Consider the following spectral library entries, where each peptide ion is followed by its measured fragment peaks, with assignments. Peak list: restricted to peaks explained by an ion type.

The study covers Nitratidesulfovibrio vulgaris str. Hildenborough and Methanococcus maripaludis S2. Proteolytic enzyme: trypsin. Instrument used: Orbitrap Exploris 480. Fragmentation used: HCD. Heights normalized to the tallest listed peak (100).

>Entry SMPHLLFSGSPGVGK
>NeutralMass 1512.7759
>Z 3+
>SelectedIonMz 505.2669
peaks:
457.279 (100.0%) [y(5)] 120.081 (85.7%) [F immonium] 191.086 (83.8%) [a(2)] 235.120 (80.6%) [PH internal] 688.365 (63.0%) [y(8)] 601.333 (39.4%) [y(7)] 648.363 (30.7%) [y(13)^2] 835.433 (29.9%) [y(9)] 1061.607 (29.5%) [y(11)] 229.143 (27.2%) [y(5)^2]
948.519 (26.7%) [y(10)] 204.137 (26.1%) [y(2)] 461.287 (25.7%) [PHLL internal] 679.364 (25.1%) [b(6)] 129.103 (24.5%) [y(1)-18] 348.204 (24.0%) [PHL internal] 566.276 (20.1%) [b(5)] 219.081 (18.1%) [b(2)] 599.834 (17.8%) [y(12)^2] 360.226 (16.6%) [y(4)]
544.310 (16.4%) [y(6)] 104.053 (13.2%) [M immonium] 453.190 (11.8%) [b(4)] 147.114 (9.8%) [y(1)] 110.072 (9.6%) [H immonium] 254.152 (9.0%) [PGV internal] 207.124 (8.9%) [PH-28 internal] 251.153 (8.8%) [HL internal] 651.363 (8.5%) [a(6)] 538.284 (8.1%) [a(5)]
639.361 (7.9%) [y(13)-18^2] 155.082 (7.5%) [PG internal] 930.504 (7.3%) [y(10)-18] 661.348 (7.2%) [b(6)-18] 303.204 (7.0%) [y(3)] 670.355 (6.6%) [y(8)-18] 263.654 (6.5%) [y(6)-18^2] 583.321 (6.4%) [y(7)-18] 145.062 (6.2%) [SG internal]
END
Assignment confidence: almost certain, 99%

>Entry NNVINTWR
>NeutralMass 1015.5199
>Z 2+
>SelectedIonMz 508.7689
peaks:
689.374 (100.0%) [y(5)] 576.290 (59.1%) [y(4)] 229.094 (47.1%) [b(2)] 788.443 (40.2%) [y(6)] 328.162 (21.4%) [b(3)] 212.067 (16.9%) [b(2)-17] 462.246 (9.8%) [y(3)] 311.135 (8.8%) [b(3)-17] 175.119 (7.4%) [y(1)] 559.264 (7.4%) [y(4)-17]
361.199 (5.5%) [y(2)] 186.124 (4.9%) [NV-28 internal] 672.349 (4.4%) [y(5)-17] 201.099 (4.1%) [a(2)] 537.277 (3.6%) [b(5)-18] 902.485 (3.3%) [y(7)] 885.462 (3.0%) [y(7)-17] 671.363 (2.9%) [y(5)-18] 344.171 (2.8%) [y(2)-17] 558.281 (2.4%) [y(4)-18]
500.254 (2.1%) [precursor-17^2] 300.168 (2.0%) [a(3)] 214.119 (1.8%) [NV internal]
END
Assignment confidence: almost certain, 99%

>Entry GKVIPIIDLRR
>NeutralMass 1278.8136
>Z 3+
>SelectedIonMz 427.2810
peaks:
441.782 (100.0%) [y(7)^2] 186.124 (43.2%) [b(2)] 498.323 (34.3%) [y(8)^2] 547.858 (33.8%) [y(9)^2] 175.120 (17.2%) [y(1)] 222.657 (15.9%) [y(3)^2] 285.193 (8.3%) [b(3)] 882.556 (7.8%) [y(7)] 169.098 (7.5%) [b(2)-17] 267.182 (5.9%) [b(3)-18]
439.257 (5.8%) [PIID internal] 433.269 (5.6%) [y(7)-17^2] 444.303 (5.3%) [y(3)] 655.389 (4.8%) [y(5)-17] 672.418 (3.7%) [y(5)] 708.447 (3.4%) [PIIDLR internal] 559.337 (3.2%) [y(4)] 398.280 (3.1%) [b(4)] 865.533 (3.1%) [y(7)-17] 864.553 (3.0%) [y(7)-18]
370.283 (2.5%) [a(4)]
END
Assignment confidence: almost certain, 99%

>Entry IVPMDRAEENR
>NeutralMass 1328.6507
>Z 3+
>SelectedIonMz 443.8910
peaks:
559.259 (100.0%) [y(9)^2] 175.120 (32.8%) [y(1)] 373.175 (27.2%) [y(9)^3] 185.165 (25.8%) [a(2)] 510.732 (23.5%) [y(8)^2] 550.746 (8.8%) [y(9)-17^2] 289.164 (8.4%) [y(2)] 213.161 (8.1%) [b(2)] 387.696 (8.1%) [y(6)^2] 158.093 (7.2%) [y(1)-17]
608.793 (3.7%) [y(10)^2] 102.056 (3.4%) [E immonium] 112.087 (3.2%) [R-17 immonium] 872.395 (2.8%) [y(7)-17]
END
Assignment confidence: highly likely, 90%